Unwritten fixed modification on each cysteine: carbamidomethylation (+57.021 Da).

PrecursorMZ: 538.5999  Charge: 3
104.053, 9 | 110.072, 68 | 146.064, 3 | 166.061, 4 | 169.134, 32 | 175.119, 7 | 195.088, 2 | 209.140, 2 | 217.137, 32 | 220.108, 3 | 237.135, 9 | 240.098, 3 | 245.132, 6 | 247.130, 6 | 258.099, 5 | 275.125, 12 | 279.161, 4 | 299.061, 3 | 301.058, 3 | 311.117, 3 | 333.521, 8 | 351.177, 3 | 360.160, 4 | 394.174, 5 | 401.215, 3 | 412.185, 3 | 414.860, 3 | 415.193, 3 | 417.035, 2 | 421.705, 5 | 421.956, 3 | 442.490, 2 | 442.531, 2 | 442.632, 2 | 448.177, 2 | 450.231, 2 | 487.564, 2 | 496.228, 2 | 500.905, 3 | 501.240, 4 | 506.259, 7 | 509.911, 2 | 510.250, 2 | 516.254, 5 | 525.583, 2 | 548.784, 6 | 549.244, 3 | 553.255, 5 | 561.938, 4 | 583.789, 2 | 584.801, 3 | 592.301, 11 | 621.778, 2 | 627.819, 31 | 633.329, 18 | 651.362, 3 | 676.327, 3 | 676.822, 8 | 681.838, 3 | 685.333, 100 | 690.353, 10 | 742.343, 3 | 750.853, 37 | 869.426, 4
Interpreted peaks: 175.119 -> y1, 450.231 -> y4, 869.426 -> y8, 548.784 -> y10^2+, 592.301 -> y11^2+, 627.819 -> y12^2+, 685.333 -> y13^2+, 750.853 -> y14^2+, 500.905 -> y14^3+, 245.132 -> b2, 360.160 -> b3, 583.789 -> y11-NH3^2+, 676.327 -> y13-H2O^2+, 676.822 -> y13-NH3^2+, 742.343 -> y14-NH3^2+, 217.137 -> a2, 104.053 -> Imm-M, 110.072 -> Imm-H, 501.240 -> y14^3+ isotope
Likeliest peptide: LMDASARPANHSSTR
ID confidence: 0.99
Modifications: none; Monoisotopic mass: 1612.7740 Da; Intensity explained: 62%; From protein: 45 kDa calcium-binding protein (SDF4, Q9BRK5); Protein positions: 31-45; Species: Homo sapiens; Precursor neutral mass: 1612.778 Da

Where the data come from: The material is from Homo sapiens. Fragmentation was done with HCD.